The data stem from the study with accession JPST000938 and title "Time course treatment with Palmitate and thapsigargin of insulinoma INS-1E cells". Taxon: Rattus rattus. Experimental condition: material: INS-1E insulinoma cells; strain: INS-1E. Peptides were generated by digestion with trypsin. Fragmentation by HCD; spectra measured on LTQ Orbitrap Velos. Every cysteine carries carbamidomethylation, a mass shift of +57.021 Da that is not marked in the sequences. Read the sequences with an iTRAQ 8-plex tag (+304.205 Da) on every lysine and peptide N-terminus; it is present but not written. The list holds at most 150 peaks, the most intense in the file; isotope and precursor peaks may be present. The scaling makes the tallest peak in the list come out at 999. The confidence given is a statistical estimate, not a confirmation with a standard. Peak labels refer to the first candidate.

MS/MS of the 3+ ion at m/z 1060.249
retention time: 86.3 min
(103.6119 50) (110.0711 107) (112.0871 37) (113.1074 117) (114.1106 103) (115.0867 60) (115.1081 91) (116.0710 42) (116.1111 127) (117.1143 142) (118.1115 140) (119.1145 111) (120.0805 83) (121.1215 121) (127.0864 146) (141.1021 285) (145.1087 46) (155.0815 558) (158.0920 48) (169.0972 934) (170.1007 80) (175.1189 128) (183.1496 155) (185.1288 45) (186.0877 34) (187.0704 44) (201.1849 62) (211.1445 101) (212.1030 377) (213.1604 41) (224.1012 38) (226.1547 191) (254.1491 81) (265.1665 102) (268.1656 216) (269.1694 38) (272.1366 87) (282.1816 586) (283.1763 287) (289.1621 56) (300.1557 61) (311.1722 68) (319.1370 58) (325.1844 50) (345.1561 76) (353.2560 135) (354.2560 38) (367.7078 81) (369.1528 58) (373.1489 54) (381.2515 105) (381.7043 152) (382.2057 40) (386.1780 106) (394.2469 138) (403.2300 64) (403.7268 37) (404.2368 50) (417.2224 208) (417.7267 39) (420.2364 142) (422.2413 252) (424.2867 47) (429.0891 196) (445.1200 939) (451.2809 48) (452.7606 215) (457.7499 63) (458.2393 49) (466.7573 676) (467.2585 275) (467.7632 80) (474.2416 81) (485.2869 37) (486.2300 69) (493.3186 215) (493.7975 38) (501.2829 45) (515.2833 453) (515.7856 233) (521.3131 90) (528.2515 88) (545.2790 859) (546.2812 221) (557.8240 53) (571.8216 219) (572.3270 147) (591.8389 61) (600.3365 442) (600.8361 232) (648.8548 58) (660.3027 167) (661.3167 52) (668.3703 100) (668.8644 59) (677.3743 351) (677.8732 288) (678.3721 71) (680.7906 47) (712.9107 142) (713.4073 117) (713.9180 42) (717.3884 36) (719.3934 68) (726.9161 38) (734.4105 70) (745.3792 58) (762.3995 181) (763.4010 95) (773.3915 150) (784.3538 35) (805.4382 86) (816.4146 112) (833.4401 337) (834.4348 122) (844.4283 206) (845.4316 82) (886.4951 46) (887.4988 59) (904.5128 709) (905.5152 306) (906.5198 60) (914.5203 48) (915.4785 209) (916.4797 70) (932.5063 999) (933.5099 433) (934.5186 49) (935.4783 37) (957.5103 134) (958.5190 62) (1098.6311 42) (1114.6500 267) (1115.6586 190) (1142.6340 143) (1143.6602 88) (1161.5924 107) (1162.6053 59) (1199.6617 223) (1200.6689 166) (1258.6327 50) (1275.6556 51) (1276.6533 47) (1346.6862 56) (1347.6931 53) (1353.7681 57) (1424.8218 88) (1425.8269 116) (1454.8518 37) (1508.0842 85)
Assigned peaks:
y1 +R 175.1189
y2 +N 289.1621
y4 +AN 474.2416
y5 +A 545.2790
y6 +D 660.3027
y7 +L 773.3915
y8 +A 844.4283
y9 +L 957.5103
y11 +GF 1161.5924
y12 +N 1275.6556
y13 +A 1346.6862
b1 +D 420.2364
b4 +RGE 762.3995
b4^2+ 381.7043
b5 +A 833.4401
b5^2+ 417.2224
b6 +V 932.5063
b6^2+ 466.7573
b7^2+ +P 515.2833
b8 +L 1142.6340
b8^2+ 571.8216
b9 +G 1199.6617
b9^2+ 600.3365
b10^2+ +P 648.8548
b11^2+ +G 677.3743
b12^2+ +V 726.9161
y1-NH3 158.0920
y2-NH3 272.1366
y3-NH3 386.1780
y5-NH3 528.2515
y12-NH3 1258.6327
b4-NH3 745.3792
b5-NH3 816.4146
b6-NH3 915.4785
b6-H2O^2+ 457.7499
b6-NH3^2+ 458.2393
b11-H2O^2+ 668.3703
a4 734.4105
a5 805.4382
a6 904.5128
a8 1114.6500
internal GP-CO 127.0864
internal PA-CO 141.1021
internal GP 155.0815
internal PA 169.0972
internal PL-CO 183.1496
internal AL 185.1288
internal AN 186.0877
internal GE 187.0704
internal PL 211.1445
internal GPG 212.1030
internal LV 213.1604
internal PGV 254.1491
internal AVP 268.1656
internal PAL 282.1816
internal EAV 300.1557
internal GPGV 311.1722
internal NGF 319.1370
internal LGPG 325.1844
internal AVPL 381.2515
internal PLGPG 422.2413
internal PLGPGV 521.3131
imm(R-NH3) 112.0871
reporter 113.1074
reporter 114.1106
reporter 115.1081
reporter 116.1111
reporter 117.1143
reporter 118.1115
reporter 119.1145
reporter 121.1215
internal PA iso1 170.1007
internal AVP iso1 269.1694
b4^2+ iso1 382.2057
b5^2+ iso1 417.7267
b6^2+ iso1 467.2585
b6^2+ iso2 467.7632
b7^2+ iso1 515.7856
y5 iso1 546.2812
b8^2+ iso1 572.3270
b9^2+ iso1 600.8361
y6 iso1 661.3167
b11-H2O^2+ iso1 668.8644
b11^2+ iso1 677.8732
b11^2+ iso2 678.3721
b4 iso1 763.4010
b5 iso1 834.4348
y8 iso1 845.4316
a6 iso1 905.5152
a6 iso2 906.5198
b6-NH3 iso1 916.4797
b6 iso1 933.5099
b6 iso2 934.5186
y9 iso1 958.5190
a8 iso1 1115.6586
y11 iso1 1162.6053
b9 iso1 1200.6689
y12 iso1 1276.6533
y13 iso1 1347.6931
Proposed peptides:
  DRGEAVPLGPGVPALVANGFLALDAANNR: secure, 99%
Modifications: only the fixed ones; Calculated mass: 3177.7201 Da; Share of listed intensity explained: 78%; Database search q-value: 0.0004; Neutral mass: 3177.725 Da; Residues the ladder does not order: R2-E4, P13-V16, G19-F20, A26-N27